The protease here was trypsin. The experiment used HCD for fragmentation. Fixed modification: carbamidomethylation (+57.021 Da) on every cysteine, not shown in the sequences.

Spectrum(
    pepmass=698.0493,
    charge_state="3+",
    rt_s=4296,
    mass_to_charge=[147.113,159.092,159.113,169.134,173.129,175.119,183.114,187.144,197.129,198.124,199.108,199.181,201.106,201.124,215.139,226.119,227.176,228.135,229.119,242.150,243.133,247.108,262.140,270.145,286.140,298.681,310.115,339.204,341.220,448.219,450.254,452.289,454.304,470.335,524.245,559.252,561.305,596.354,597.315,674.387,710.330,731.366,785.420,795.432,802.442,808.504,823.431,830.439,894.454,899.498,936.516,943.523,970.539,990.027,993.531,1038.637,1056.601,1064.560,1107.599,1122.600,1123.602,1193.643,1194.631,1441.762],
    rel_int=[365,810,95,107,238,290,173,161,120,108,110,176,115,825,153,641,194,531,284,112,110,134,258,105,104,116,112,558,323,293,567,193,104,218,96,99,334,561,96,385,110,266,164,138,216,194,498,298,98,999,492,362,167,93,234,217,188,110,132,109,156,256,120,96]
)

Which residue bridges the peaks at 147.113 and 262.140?
The interval measures 115.027 and matches aspartate (D), residue mass 115.027.

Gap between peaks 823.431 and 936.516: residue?
The separation is 113.085, consistent with leucine or isoleucine (L/I) at residue mass 113.084.

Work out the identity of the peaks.
147.113	y1
262.140	y2
448.219	y3
561.305	y4
674.387	y5
802.442	y6
899.498	y7
450.254	y7^2+
970.539	y8
1441.762	y12
990.027	y17^2+
201.124	b2
823.431	b8
936.516	b9
1122.600	b10
1193.643	b11
597.315	b11^2+
785.420	y6-NH3
183.114	b2-H2O
173.129	a2
795.432	a8
187.144	int. LT-CO
197.129	int. LT-H2O
198.124	int. PQ-CO
199.181	int. IL-CO
215.139	int. LT
226.119	int. PQ
227.176	int. IL
229.119	int. DL
242.150	int. QI
286.140	int. GDL
310.115	int. HGD
339.204	int. PQI
452.289	int. PQIL
159.092	imm W

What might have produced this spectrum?
ISVLTHGDLWAPQILWDK, 99%

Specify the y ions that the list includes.
y1, y2, y3, y4, y5, y6, y7, y8, y12 and y17.